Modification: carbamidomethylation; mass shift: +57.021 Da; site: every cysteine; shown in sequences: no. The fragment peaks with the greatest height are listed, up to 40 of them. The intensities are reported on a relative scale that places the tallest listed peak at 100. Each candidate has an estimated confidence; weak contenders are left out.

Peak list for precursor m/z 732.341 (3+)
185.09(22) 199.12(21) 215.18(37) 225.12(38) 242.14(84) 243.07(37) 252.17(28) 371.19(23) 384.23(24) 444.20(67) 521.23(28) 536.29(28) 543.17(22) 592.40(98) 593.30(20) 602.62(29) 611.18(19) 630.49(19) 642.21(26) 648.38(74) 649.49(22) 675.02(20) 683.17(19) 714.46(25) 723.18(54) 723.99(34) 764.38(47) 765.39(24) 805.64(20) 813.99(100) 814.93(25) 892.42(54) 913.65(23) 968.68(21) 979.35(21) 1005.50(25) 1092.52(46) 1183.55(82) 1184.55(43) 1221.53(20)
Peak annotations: no ion series assigned
Candidate: unassigned

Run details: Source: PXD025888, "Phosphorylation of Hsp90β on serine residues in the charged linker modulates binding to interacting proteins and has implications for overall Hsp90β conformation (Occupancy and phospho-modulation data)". Organism of origin: Homo sapiens. Run on Orbitrap Fusion. Low-resolution MS/MS; allow 0.5 m/z on fragment masses.